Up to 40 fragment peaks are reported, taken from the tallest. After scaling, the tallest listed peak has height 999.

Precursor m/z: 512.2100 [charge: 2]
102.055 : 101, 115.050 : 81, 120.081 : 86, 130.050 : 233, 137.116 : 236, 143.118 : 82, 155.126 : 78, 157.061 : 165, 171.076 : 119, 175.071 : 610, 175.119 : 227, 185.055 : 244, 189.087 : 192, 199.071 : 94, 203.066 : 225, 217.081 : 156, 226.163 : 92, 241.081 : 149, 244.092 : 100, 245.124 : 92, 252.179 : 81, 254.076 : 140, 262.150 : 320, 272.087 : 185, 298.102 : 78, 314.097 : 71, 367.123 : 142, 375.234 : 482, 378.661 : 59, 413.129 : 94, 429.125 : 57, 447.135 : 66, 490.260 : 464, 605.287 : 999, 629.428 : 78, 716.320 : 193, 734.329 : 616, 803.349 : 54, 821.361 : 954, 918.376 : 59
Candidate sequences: {"DSSEDDISR": "fairly confident"}
Modified residues: none
Chemical formula: C38H62N12O21
Calculated mass: 1022.4152 Da
Precursor mass error: -9.6 ppm
Intensity explained: 73%
Cleavages seen: 7 of 8
From protein: ORC ubiquitin ligase 1 (OBI1, Q5W0B1)
Position in protein: 441-449
Precursor neutral mass: 1022.405 Da
Stretches of unproven order: D1-S2
Peak assignments:
m/z 175.12: y1
m/z 262.15: y2
m/z 375.23: y3
m/z 490.26: y4
m/z 605.29: y5
m/z 734.33: y6
m/z 821.36: y7
m/z 203.07: b2
m/z 245.12: y2-NH3
m/z 716.32: y6-H2O
m/z 803.35: y7-H2O
m/z 185.06: b2-H2O
m/z 272.09: b3-H2O
m/z 175.07: a2
m/z 189.09: int. SE-CO
m/z 199.07: int. SE-H2O
m/z 217.08: int. SE
m/z 447.14: int. SEDD
m/z 102.06: imm. E

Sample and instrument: The analysed material came from Homo sapiens. The sample: strain: HEK293; material: cells; extract: total proteome; method: SILAC labelling; fraction: 04. Digest: trypsin. The experiment used HCD for fragmentation.